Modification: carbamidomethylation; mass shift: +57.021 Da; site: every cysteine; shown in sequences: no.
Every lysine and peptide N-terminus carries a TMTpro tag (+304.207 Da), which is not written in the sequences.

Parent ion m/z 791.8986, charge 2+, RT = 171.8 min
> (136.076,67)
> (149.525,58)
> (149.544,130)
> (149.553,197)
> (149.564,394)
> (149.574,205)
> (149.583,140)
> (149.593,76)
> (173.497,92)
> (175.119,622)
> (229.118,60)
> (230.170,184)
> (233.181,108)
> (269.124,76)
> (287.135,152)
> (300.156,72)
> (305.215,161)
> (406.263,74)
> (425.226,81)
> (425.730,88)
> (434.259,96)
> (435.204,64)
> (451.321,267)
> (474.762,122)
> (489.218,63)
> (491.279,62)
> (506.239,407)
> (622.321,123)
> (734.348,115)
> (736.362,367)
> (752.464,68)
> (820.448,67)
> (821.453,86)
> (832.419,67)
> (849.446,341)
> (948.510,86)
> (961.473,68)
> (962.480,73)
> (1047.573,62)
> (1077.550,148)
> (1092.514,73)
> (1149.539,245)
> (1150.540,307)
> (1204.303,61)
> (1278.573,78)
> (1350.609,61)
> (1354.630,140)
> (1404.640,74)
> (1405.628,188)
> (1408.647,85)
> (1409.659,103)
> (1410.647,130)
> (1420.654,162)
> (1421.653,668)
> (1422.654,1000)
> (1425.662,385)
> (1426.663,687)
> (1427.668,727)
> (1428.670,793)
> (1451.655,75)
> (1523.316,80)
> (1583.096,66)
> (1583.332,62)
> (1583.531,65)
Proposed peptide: EGMNIVEAMER
Reliability: 99%
Not ruled out: n/a
Modified residues: only the fixed ones | Formula: C59[13C]7H112N16[15N]2O22S2 | Precursor error: +0.7 ppm | Bonds covered: 9 of 10 | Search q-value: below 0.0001 | Protein match: Peptidyl-prolyl cis-trans isomerase A (Ppia, P17742) | Protein positions: 134-144 | Residues the ladder does not order: M9-E10
Assignments:
> (136.076,67) n/a
> (149.525,58) n/a
> (149.544,130) n/a
> (149.553,197) n/a
> (149.564,394) n/a
> (149.574,205) n/a
> (149.583,140) n/a
> (149.593,76) n/a
> (173.497,92) n/a
> (175.119,622) y1
> (229.118,60) n/a
> (230.170,184) n/a
> (233.181,108) n/a
> (269.124,76) n/a
> (287.135,152) y2-NH3
> (300.156,72) internal VEA
> (305.215,161) intact tag
> (406.263,74) a1
> (425.226,81) n/a
> (425.730,88) n/a
> (434.259,96) b1
> (435.204,64) y3
> (451.321,267) n/a
> (474.762,122) n/a
> (489.218,63) y4-NH3
> (491.279,62) b2
> (506.239,407) y4
> (622.321,123) b3
> (734.348,115) y6
> (736.362,367) b4
> (752.464,68) n/a
> (820.448,67) n/a
> (821.453,86) a5
> (832.419,67) b5-NH3
> (849.446,341) b5
> (948.510,86) b6
> (961.473,68) y8
> (962.480,73) y8 M+1
> (1047.573,62) n/a
> (1077.550,148) b7
> (1092.514,73) y9
> (1149.539,245) y10
> (1150.540,307) y10 M+1
> (1204.303,61) n/a
> (1278.573,78) n/a
> (1350.609,61) n/a
> (1354.630,140) n/a
> (1404.640,74) n/a
> (1405.628,188) n/a
> (1408.647,85) n/a
> (1409.659,103) n/a
> (1410.647,130) n/a
> (1420.654,162) n/a
> (1421.653,668) n/a
> (1422.654,1000) n/a
> (1425.662,385) n/a
> (1426.663,687) n/a
> (1427.668,727) n/a
> (1428.670,793) n/a
> (1451.655,75) n/a
> (1523.316,80) n/a
> (1583.096,66) n/a
> (1583.332,62) n/a
> (1583.531,65) n/a

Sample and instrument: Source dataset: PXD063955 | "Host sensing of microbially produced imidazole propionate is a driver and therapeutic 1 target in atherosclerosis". Origin (species): Mus musculus. Protein digestion was performed with trypsin. MS2 spectra: HCD, acquired on Orbitrap Fusion.